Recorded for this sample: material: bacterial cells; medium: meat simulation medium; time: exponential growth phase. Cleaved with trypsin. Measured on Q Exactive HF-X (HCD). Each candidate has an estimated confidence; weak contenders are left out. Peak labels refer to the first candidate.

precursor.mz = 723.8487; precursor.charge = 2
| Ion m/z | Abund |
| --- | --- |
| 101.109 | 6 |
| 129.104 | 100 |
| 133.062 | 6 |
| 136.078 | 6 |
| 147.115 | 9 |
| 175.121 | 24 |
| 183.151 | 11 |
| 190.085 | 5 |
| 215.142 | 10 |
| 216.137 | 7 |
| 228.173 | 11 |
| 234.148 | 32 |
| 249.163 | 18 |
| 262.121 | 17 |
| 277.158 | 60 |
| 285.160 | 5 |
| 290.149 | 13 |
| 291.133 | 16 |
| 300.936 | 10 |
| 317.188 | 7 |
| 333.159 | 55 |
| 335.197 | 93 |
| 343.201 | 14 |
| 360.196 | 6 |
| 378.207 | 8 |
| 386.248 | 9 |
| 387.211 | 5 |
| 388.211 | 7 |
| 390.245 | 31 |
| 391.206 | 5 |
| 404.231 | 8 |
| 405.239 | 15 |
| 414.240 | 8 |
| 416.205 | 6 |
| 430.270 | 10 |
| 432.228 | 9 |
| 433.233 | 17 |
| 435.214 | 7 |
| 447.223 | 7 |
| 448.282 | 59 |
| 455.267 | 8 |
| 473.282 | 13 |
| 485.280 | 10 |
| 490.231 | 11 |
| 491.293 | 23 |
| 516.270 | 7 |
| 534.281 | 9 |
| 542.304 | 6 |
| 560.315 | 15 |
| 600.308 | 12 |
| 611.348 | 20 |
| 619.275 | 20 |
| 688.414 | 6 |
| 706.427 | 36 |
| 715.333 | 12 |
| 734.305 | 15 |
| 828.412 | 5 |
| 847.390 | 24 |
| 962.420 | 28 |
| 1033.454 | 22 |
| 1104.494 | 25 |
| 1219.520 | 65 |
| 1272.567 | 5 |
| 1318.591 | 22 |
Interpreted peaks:
101.109	a1
175.121	y1
228.173	b2
290.149	y2
343.201	b3
414.240	b4
485.280	b5
490.231	y4
600.308	b6
619.275	y5
715.333	precursor-NH3^2
734.305	y6
828.412	b8
847.390	y7
962.420	y8
1033.454	y9
1104.494	y10
1219.520	y11
1272.567	b12
1318.591	y12
Peptide call: KVDAADIDEAEDR [99%]
Elemental formula: C58H95N17O26; Explained intensity: 30%